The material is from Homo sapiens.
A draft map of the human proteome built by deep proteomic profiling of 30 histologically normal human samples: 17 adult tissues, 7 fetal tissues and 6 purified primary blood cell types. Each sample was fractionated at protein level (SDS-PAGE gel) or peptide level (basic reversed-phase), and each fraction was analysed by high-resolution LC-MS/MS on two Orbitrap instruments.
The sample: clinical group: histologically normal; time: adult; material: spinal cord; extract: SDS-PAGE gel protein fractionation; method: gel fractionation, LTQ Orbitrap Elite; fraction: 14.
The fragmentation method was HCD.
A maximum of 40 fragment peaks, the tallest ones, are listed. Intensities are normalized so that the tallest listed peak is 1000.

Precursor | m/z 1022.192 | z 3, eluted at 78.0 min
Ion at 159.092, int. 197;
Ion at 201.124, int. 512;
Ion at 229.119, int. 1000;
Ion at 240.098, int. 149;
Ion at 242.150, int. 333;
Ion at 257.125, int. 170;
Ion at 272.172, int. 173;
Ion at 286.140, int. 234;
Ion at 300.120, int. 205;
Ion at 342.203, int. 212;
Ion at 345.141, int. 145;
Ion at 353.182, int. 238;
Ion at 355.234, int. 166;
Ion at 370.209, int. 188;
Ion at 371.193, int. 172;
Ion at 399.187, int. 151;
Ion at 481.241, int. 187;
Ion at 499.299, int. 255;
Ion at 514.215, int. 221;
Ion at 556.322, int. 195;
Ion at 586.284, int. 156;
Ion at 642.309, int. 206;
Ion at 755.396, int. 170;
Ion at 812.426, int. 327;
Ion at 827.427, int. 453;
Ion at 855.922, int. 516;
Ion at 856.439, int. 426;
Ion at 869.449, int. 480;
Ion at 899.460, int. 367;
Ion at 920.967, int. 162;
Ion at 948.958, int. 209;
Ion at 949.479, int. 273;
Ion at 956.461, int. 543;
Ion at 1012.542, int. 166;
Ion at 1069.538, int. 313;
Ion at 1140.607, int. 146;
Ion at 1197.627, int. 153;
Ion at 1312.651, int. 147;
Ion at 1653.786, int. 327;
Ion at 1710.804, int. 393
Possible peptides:
1) VELSEQQLQLWPSDVDKLSPTDNLPRG | 90%
Modified residues: none; Cleavages seen: 10 of 26; Residues the ladder does not order: V1-E2, S4-L8, Q9-L10, P12-D14, V15-L18, P20-T21, N23-G27
Peak assignments:
Ion at 159.092, int. 197 [imm(W)];
Ion at 201.124, int. 512 [a(2)];
Ion at 229.119, int. 1000 [b(2)];
Ion at 240.098, int. 149 [n/a];
Ion at 242.150, int. 333 [int QL];
Ion at 257.125, int. 170 [int QQ];
Ion at 272.172, int. 173 [n/a];
Ion at 286.140, int. 234 [int SPT];
Ion at 300.120, int. 205 [int PSD];
Ion at 342.203, int. 212 [b(3)];
Ion at 345.141, int. 145 [int SEQ];
Ion at 353.182, int. 238 [n/a];
Ion at 355.234, int. 166 [int LQL];
Ion at 370.209, int. 188 [int QQL];
Ion at 371.193, int. 172 [n/a];
Ion at 399.187, int. 151 [int PSDV];
Ion at 481.241, int. 187 [n/a];
Ion at 499.299, int. 255 [n/a];
Ion at 514.215, int. 221 [int PSDVD];
Ion at 556.322, int. 195 [y(5)];
Ion at 586.284, int. 156 [n/a];
Ion at 642.309, int. 206 [int PSDVDK];
Ion at 755.396, int. 170 [n/a];
Ion at 812.426, int. 327 [n/a];
Ion at 827.427, int. 453 [n/a];
Ion at 855.922, int. 516 [y(16)++];
Ion at 856.439, int. 426 [n/a];
Ion at 869.449, int. 480 [y(8)];
Ion at 899.460, int. 367 [n/a];
Ion at 920.967, int. 162 [n/a];
Ion at 948.958, int. 209 [y(17)++];
Ion at 949.479, int. 273 [n/a];
Ion at 956.461, int. 543 [y(9)];
Ion at 1012.542, int. 166 [n/a];
Ion at 1069.538, int. 313 [y(19)++];
Ion at 1140.607, int. 146 [n/a];
Ion at 1197.627, int. 153 [b(21)++];
Ion at 1312.651, int. 147 [n/a];
Ion at 1653.786, int. 327 [b(14)];
Ion at 1710.804, int. 393 [n/a]